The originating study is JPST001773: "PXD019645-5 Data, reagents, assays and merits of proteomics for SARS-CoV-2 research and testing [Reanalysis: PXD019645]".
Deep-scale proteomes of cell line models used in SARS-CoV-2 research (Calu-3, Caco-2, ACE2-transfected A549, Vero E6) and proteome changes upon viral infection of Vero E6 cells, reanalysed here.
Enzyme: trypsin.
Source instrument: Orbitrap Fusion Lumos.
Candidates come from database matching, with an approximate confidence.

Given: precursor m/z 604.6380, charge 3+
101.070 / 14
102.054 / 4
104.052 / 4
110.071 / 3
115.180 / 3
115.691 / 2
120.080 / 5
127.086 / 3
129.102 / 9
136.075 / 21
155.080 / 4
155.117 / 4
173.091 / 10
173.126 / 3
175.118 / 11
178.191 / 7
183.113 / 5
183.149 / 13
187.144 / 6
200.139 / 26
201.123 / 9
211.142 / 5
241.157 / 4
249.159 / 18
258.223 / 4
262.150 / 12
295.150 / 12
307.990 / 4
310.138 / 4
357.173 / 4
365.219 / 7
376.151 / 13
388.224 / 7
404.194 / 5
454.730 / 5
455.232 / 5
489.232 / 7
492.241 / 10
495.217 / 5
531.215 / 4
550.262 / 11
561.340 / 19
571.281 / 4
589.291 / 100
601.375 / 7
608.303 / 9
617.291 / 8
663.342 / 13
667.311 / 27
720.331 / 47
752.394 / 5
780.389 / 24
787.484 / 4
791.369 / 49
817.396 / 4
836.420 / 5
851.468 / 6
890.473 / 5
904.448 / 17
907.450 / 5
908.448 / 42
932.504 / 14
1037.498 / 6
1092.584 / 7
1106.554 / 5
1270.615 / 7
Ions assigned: 175.118 (y1), 262.150 (y2), 492.241 (y4), 589.291 (y5), 295.150 (y5^2), 720.331 (y6), 791.369 (y7), 904.448 (y8), 667.311 (b5), 780.389 (b6), 908.448 (b7), 454.730 (b7^2), 571.281 (y5-H2O), 752.394 (a6), 376.151 (YPD internal), 489.232 (PDYI internal), 617.291 (PDYIQ internal), 101.070 (imm. Q), 102.054 (imm. E), 104.052 (imm. M), 136.075 (imm. Y), 455.232 (b7^2 13C)
Peptide call: KYPDYIQIAMPTESR, 0.99
Modified residues: none | Intensity explained: 59% | Backbone bonds with an ion: 9 of 14 | Precursor neutral mass: 1810.892 Da